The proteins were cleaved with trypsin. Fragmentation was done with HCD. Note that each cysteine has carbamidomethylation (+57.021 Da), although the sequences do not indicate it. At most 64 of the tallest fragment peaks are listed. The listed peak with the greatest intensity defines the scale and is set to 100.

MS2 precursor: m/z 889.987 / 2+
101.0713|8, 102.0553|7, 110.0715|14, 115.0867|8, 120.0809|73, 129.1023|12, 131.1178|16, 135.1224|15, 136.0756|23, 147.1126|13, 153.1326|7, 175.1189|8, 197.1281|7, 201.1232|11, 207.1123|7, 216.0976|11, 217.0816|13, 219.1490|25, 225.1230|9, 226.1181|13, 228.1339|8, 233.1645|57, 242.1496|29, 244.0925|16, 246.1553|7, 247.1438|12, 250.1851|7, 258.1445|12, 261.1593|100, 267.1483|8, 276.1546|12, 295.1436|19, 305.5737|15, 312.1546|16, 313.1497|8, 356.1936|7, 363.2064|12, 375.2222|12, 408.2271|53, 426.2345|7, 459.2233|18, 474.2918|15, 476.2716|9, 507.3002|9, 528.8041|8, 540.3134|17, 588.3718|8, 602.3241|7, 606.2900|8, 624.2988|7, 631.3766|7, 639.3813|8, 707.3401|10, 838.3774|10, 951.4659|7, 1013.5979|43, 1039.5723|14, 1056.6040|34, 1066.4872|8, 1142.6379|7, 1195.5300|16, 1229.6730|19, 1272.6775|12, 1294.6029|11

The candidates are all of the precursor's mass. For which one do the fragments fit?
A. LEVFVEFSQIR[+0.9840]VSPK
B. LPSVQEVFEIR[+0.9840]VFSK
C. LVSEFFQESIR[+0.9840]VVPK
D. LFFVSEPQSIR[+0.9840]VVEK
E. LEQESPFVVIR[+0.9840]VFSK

D, namely LFFVSEPQSIR[+0.9840]VVEK.

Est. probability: 90%
Assigned peaks:
  101.0713 immonium Q
  102.0553 immonium E
  120.0809 immonium F
  129.1023 y1-H2O
  147.1126 y1
  201.1232 int. SI
  216.0976 int. QS
  217.0816 int. SE
  219.1490 int. FV-CO
  226.1181 int. PQ
  233.1645 a2
  247.1438 int. FV
  258.1445 y2-H2O
  261.1593 b2
  267.1483 int. FF-CO
  276.1546 y2
  295.1436 int. FF
  313.1497 int. PQS
  375.2222 y3
  408.2271 b3
  426.2345 int. PQSI
  474.2918 y4
  507.3002 b4
  528.8041 y9 2+
  631.3766 y5
  1039.5723 y9-NH3
  1056.6040 y9
  1272.6775 y11